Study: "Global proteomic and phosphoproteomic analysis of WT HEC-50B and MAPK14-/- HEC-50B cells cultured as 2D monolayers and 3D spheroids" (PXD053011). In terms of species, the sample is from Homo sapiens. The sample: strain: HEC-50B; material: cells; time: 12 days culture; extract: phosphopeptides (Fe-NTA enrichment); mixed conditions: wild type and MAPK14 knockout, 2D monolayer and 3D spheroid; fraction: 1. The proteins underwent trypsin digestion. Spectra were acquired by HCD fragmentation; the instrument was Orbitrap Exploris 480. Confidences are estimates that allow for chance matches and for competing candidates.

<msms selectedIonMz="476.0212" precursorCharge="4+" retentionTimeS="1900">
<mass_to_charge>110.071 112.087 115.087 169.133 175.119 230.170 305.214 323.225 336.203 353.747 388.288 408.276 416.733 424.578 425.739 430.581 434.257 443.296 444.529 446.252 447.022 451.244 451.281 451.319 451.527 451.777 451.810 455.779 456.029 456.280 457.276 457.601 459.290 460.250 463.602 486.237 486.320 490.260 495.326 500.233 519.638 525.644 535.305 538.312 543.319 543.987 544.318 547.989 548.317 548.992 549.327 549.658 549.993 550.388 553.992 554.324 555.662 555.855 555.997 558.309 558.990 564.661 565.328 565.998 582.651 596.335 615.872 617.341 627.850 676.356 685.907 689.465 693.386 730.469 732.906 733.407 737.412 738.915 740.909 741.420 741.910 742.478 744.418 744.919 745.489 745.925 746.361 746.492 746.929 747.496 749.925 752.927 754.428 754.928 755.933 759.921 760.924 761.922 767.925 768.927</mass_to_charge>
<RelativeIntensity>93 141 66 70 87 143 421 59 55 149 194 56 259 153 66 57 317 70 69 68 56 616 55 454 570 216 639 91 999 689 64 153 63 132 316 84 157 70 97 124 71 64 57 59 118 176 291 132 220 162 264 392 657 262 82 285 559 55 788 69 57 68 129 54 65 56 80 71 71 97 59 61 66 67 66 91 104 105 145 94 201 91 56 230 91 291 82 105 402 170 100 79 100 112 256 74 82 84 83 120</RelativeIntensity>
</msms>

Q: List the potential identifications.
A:
#1 [+304.2071]-ENQRS[+79.9663]PVRVK[+304.2071] (confidence 99%)

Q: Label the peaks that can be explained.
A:
y1 451.319
y2 550.388
y3^2+ 353.747
y5^2+ 451.810
y6^2+ 535.305
b1 434.257
b3 676.356
b4^2+ 416.733
b5^2+ 500.233
y3-NH3 689.465
y5-NH3^2+ 443.296
y6-H3PO4^2+ 486.320
b5-H3PO4^2+ 451.244
precursor-H3PO4^4+ 451.527
immonium R-NH3 112.087
tag ion 305.214
precursor-H3PO4^4+ isotope 451.777

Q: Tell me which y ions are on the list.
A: y1, y2, y3, y5 and y6.

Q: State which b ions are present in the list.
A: b1, b3, b4 and b5.